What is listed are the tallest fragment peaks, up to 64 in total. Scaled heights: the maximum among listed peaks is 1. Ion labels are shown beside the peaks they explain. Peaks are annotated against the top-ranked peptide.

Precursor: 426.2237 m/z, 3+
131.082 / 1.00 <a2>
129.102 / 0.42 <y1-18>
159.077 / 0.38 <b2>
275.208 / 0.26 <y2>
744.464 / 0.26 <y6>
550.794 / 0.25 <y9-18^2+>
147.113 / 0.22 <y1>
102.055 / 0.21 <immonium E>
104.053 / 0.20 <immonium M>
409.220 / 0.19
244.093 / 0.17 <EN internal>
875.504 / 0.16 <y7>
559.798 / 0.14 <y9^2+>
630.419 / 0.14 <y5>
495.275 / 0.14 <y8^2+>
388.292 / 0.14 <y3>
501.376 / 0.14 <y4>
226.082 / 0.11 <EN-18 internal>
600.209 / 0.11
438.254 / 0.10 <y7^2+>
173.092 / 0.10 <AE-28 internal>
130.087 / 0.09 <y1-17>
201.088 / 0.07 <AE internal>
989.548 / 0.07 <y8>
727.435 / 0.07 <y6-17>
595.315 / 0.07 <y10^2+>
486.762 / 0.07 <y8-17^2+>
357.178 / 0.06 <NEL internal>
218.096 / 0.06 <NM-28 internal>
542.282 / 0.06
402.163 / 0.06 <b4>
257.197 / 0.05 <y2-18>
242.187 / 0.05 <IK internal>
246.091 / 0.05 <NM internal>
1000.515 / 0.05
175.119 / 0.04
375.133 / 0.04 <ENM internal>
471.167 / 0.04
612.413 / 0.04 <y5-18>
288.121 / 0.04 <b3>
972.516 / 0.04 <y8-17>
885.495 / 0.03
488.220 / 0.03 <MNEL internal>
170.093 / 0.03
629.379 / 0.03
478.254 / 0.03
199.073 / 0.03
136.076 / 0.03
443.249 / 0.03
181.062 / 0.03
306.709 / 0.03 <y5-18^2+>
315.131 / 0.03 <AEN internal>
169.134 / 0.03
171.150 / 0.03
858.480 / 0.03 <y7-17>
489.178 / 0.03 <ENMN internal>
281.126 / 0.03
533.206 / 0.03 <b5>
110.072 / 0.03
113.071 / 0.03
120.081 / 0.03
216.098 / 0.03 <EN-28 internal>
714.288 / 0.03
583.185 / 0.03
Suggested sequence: SAENMNELIKK
Est. probability: 99%
Other contenders: -
Calculated mass: 1275.6493 Da
Precursor error: -0.0 ppm
Bonds covered: 10 of 10
From protein: Thiamine-phosphate synthase (thiE, P61413)
Species: Methanococcus maripaludis
Neutral mass: 1275.649 Da
Stretches of unproven order: none

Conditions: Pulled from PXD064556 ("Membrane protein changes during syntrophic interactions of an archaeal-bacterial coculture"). The study covers Nitratidesulfovibrio vulgaris str. Hildenborough and Methanococcus maripaludis S2. The sample: treatment: monoculture; material: whole cells; medium: CCMA medium, anaerobic, 37 °C; time: stationary phase. The protease here was trypsin. Setup: Orbitrap Exploris 480, HCD.